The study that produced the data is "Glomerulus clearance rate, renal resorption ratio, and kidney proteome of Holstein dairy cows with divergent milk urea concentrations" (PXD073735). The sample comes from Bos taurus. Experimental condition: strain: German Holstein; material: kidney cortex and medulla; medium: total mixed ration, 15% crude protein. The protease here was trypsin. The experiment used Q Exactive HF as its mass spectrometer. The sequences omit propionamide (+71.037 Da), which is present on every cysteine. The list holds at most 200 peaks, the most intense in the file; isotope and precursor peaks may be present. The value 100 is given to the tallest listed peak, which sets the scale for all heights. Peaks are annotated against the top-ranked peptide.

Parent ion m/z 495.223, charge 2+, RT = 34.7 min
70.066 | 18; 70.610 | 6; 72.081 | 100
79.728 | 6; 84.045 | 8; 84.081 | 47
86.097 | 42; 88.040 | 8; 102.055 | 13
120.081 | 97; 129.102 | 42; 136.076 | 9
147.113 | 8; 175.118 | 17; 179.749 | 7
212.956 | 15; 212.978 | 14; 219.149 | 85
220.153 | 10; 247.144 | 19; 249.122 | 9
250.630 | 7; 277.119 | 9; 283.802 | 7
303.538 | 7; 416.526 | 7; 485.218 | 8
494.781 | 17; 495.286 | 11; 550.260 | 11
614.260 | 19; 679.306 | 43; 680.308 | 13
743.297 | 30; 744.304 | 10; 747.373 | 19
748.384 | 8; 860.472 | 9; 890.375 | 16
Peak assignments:
mz,ion
72.081,V immonium
84.045,E-H2O immonium
102.055,E immonium
120.081,F immonium
136.076,Y immonium
175.118,y1
219.149,a2
220.153,a2 M+1
247.144,b2
249.122,int. FE-CO
277.119,int. FE
485.218,y3
550.260,y4-CH4SO
614.260,y4
679.306,y5-CH4SO
680.308,y5-CH4SO M+1
743.297,y5
744.304,y5 M+1
890.375,y6
Assignment: VFEEYM(ox)R
P(correct): 99%
Modifications: oxidation on M6; Theoretical neutral mass: 988.4324 Da; Explained intensity: 63%; Cleavages seen: 5 of 6; Protein match: Thioredoxin reductase-like selenoprotein T (SELENOT, A6QP01); Organism: Bos taurus